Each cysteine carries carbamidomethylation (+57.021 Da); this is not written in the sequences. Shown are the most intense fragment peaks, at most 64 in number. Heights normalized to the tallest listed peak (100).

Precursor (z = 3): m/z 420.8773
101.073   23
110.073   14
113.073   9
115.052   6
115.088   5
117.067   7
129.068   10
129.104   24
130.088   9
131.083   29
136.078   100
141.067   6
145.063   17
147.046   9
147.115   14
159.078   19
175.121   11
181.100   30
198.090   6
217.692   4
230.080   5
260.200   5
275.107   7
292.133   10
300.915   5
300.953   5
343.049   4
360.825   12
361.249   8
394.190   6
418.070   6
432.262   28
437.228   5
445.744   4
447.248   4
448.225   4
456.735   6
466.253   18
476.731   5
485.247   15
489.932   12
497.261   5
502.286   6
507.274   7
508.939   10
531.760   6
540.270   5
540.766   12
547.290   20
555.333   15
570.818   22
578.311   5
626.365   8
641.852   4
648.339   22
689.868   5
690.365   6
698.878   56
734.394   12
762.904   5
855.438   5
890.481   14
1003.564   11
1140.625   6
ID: YQGGDNAGHTIK, 99%
Formula: C53H81N17O19
Calculated monoisotopic mass: 1259.5895 Da
Precursor error: +16.3 ppm
Share of listed intensity explained: 37%
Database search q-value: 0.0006
Observed mass: 1259.610 Da
Annotated peaks: 136.078: immonium Y; 129.104: y1-H2O; 101.073: immonium Q; 555.333: y5; 485.247: y10^2; 110.073: immonium H; 147.115: y1; 540.766: y11-NH3^2; 292.133: b2; 130.088: y1-NH3; 626.365: y6; 361.249: y3; 275.107: b2-NH3; 456.735: y9^2; 476.731: y10-NH3^2; 230.080: GGD internal; 855.438: y8; 260.200: y2; 540.270: y11-H2O^2; 448.225: y9-NH3^2

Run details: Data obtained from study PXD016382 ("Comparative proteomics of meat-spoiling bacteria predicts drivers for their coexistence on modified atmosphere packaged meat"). Sample conditions: material: bacterial cells; medium: meat simulation medium; time: exponential growth phase. Peptides were produced with trypsin as the protease. Spectra were recorded on Q Exactive HF-X using HCD fragmentation.